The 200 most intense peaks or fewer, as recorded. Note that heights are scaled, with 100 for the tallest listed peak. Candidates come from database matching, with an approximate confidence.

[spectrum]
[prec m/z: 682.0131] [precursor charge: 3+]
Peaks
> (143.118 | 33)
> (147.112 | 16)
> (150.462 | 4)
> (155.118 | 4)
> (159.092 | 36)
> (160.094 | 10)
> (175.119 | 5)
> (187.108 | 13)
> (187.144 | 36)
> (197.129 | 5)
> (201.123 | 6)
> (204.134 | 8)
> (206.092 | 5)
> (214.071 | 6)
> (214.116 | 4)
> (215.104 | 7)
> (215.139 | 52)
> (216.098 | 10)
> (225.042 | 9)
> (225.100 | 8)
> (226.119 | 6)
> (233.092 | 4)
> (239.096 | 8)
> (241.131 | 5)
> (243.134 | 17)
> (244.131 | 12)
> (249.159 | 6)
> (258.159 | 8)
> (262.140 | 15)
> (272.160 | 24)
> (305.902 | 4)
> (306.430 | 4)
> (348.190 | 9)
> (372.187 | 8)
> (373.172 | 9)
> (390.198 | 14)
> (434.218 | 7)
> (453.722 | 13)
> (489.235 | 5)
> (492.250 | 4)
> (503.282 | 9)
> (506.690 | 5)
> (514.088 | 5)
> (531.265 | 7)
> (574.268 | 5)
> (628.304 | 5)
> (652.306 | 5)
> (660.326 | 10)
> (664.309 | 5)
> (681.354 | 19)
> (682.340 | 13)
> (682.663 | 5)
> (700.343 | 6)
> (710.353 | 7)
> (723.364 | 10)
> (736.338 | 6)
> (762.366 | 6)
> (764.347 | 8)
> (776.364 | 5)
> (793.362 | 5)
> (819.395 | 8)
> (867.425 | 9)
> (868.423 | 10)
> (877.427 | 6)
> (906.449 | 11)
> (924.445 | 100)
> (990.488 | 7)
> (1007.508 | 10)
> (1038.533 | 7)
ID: ITIDKD(cam)YTIGGSGYLQDK (confidence 0.25); else ITID(cam)KDYTIGGSGYLQDK (confidence 0.25); else ITIDK(cam)DYTIGGSGYLQDK (confidence 0.15)
Matched peaks (first sequence): y1 (147.112), a2 (187.144), b2-H2O (197.129), b2 (215.139), y2-H2O (244.131), y2 (262.140), int. TIG (272.160), y3-H2O (372.187), y3-NH3 (373.172), y3 (390.198), y8(2+) (434.218), y9-H2O(2+) (453.722), y4 (503.282), y6 (723.364), b14-H2O(2+) (762.366), y7-NH3 (793.362), b15-NH3(2+) (819.395), y8 (867.425), b7 (906.449), y9 (924.445), b8-NH3 (990.488), b8 (1007.508)

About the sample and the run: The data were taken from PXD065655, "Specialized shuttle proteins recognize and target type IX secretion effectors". Sample source (organism): Flavobacterium johnsoniae. Conditions of this sample: strain: CJ1827 (streptomycin-resistant derivative of ATCC 17061); material: cell lysate; medium: Casitone Yeast Extract (CYE); extract: anti-GFP co-immunoprecipitation after DSSO cross-linking. The proteins underwent trypsin digestion. The mass spectrometer was Q Exactive Plus. Charge deconvolution was applied to those fragments whose charge was readable.